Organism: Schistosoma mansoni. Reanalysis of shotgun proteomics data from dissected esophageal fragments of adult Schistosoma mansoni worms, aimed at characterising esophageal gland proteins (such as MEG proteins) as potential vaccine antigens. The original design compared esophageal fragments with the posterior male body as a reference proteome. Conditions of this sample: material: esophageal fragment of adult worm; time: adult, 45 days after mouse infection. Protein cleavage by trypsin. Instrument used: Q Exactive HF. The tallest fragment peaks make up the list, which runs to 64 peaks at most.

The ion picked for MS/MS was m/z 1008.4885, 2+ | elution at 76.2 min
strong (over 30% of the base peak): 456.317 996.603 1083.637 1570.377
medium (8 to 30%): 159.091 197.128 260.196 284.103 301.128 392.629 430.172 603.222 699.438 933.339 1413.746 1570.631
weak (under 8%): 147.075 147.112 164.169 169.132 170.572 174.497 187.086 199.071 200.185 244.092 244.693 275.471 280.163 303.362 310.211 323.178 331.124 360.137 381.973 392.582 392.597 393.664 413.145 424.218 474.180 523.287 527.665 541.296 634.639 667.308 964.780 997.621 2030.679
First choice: (ac)-MWNESNESPSLGSVPVIK (confidence 99%)
Modified residues: acetylation on the N-terminus
Calculated monoisotopic mass: 2014.9670 Da
Error: -2.3 ppm
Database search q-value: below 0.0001
Precursor neutral mass: 2014.962 Da
Order not shown by the fragments: M1-W2, S5-E7, P9-L11, G12-V14, P15-V16
Marked peaks:
147.112,y1 +K
260.196,y2 +I
456.317,y4 +PV
699.438,y7 +GSV
996.603,y10 +PSL
1083.637,y11 +S
1413.746,y14 +SNE
360.137,b2 +(ac)-MW
474.180,b3 +N
603.222,b4 +E
933.339,b7 +SNE
169.132,VP-CO internal
197.128,VP internal
244.092,NE internal
301.128,WN internal
310.211,PVI internal
331.124,NES internal
430.172,WNE internal
541.296,PSLGSV internal
159.091,immonium W